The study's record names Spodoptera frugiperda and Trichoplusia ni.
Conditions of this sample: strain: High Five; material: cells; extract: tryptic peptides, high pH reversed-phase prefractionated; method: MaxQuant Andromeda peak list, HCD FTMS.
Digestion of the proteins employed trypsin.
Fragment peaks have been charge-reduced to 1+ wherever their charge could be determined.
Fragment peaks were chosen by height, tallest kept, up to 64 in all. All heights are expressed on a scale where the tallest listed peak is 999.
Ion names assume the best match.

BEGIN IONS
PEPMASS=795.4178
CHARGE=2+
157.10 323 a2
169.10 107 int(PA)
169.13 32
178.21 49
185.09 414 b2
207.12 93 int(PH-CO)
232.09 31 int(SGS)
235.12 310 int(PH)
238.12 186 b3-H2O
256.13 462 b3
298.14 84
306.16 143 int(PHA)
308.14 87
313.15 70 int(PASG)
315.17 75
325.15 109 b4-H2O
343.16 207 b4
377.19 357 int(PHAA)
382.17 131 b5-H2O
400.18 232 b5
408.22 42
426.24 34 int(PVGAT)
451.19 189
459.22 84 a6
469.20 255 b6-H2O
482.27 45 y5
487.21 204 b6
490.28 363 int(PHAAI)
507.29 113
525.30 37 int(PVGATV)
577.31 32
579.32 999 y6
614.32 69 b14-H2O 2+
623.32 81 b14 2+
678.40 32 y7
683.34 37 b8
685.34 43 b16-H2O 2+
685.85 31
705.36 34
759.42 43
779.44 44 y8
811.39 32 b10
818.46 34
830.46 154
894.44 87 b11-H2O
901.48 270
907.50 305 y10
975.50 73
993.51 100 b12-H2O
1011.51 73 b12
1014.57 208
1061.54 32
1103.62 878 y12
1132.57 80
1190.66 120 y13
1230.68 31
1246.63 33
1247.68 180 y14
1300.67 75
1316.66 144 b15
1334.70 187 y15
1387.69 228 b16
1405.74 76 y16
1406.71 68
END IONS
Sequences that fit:
1. SPASGSPVGATVPHAAIA (confident)
Mods: none; Molecular formula: C69H112N20O23; Calculated mass: 1588.8209 Da; Share of listed intensity explained: 81%; Organism: Trichoplusia ni; Peptide ends: one end was not made by the enzyme